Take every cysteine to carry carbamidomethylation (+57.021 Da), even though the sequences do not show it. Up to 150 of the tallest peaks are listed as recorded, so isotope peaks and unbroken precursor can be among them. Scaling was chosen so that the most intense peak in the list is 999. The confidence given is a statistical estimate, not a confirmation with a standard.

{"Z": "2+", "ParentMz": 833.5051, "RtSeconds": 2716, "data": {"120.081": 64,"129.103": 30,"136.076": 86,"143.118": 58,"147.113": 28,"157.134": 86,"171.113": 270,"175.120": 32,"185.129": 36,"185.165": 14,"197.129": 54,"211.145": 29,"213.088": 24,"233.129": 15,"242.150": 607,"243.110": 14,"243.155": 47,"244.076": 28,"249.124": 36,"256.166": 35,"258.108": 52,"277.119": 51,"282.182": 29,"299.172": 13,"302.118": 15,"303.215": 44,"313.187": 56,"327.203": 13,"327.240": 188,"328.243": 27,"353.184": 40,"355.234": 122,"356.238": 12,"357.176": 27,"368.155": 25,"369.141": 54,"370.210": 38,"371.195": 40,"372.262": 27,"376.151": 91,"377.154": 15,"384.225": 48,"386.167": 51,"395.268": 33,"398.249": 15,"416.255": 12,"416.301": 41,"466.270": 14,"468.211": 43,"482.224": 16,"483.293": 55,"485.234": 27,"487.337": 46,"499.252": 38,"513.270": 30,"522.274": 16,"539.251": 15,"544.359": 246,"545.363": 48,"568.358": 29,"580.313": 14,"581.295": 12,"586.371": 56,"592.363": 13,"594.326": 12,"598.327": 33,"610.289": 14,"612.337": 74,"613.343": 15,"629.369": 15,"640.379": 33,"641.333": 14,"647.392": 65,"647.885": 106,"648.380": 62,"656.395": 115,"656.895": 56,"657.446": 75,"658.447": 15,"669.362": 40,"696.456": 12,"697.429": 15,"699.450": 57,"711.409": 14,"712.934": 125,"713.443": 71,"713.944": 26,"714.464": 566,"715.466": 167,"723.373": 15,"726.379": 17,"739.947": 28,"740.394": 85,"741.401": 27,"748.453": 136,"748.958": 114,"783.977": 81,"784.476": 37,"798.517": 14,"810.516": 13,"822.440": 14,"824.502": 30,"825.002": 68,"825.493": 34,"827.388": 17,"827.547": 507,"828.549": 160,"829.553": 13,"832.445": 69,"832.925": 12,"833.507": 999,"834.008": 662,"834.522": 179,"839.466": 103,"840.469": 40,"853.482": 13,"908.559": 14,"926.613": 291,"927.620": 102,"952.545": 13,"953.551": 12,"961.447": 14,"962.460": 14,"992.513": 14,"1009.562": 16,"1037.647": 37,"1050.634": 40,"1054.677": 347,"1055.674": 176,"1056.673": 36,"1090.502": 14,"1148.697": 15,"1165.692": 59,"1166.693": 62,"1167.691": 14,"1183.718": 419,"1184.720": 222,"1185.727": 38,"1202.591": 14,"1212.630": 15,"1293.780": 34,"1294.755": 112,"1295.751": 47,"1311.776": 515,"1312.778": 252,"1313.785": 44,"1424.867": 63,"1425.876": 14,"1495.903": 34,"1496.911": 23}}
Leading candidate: VAAIQEQVLGLGALRK
How sure: 0.99
Mods: none
Molecular formula: C74H132N22O21
Precursor error: +1.1 ppm
Share of listed intensity explained: 83%
Cleavages seen: 15 of 15
Source protein: Hsp70-binding protein 1 (HSPBP1, Q9NZL4)
Position in protein: 176-191
Organism: Homo sapiens
Assigned peaks: y1 (147.113) | y2 (303.215) | y3 (416.301) | y4 (487.337) | y5 (544.359) | y6 (657.446) | y7 (714.464) | y8 (827.547) | y9 (926.613) | y10 (1054.677) | y11 (1183.718) | y11++ (592.363) | y12 (1311.776) | y12++ (656.395) | y13 (1424.867) | y13++ (712.934) | y14 (1495.903) | y14++ (748.453) | y15++ (783.977) | b2 (171.113) | b3 (242.150) | b4 (355.234) | b5 (483.293) | b6 (612.337) | b7 (740.394) | b8 (839.466) | b9 (952.545) | b10 (1009.562) | y1-H2O (129.103) | y8-NH3 (810.516) | y10-NH3 (1037.647) | y11-NH3 (1166.693) | y12-NH3 (1294.755) | y12-H2O++ (647.392) | y12-NH3++ (647.885) | y14-NH3++ (739.947) | b5-NH3 (466.270) | b6-H2O (594.326) | b7-NH3 (723.373) | b8-NH3 (822.440) | a2 (143.118) | a4 (327.240) | precursor-H2O++ (824.502) | precursor++ (833.507) | int. AI-CO (157.134) | int. AI (185.129) | int. AAI (256.166) | int. QE (258.108) | int. GLGA (299.172) | int. AIQ (313.187) | int. IQE-H2O (353.184) | int. EQV (357.176) | int. QEQ-H2O (368.155) | int. IQE (371.195) | int. AAIQ (384.225) | int. QEQ (386.167) | int. GALR (398.249) | int. QEQV (485.234) | int. IQEQ (499.252) | b3 iso1 (243.155) | a4 iso1 (328.243) | b4 iso1 (356.238) | y5 iso1 (545.363) | b6 iso1 (613.343) | y12++ iso1 (656.895) | y6 iso1 (658.447) | y13++ iso1 (713.443) | y13++ iso2 (713.944) | y7 iso1 (715.466) | b7 iso1 (741.401) | y14++ iso1 (748.958) | y15++ iso1 (784.476) | y8 iso1 (828.549) | y8 iso2 (829.553) | precursor++ iso1 (834.008) | b8 iso1 (840.469) | y9 iso1 (927.620) | b9 iso1 (953.551) | y10 iso1 (1055.674) | y10 iso2 (1056.673) | y11-NH3 iso1 (1167.691) | y11 iso1 (1184.720) | y11 iso2 (1185.727) | y12-NH3 iso1 (1295.751) | y12 iso1 (1312.778) | y12 iso2 (1313.785) | y13 iso1 (1425.876) | y14 iso1 (1496.911)

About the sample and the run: organism=Homo sapiens. These are HCD spectra.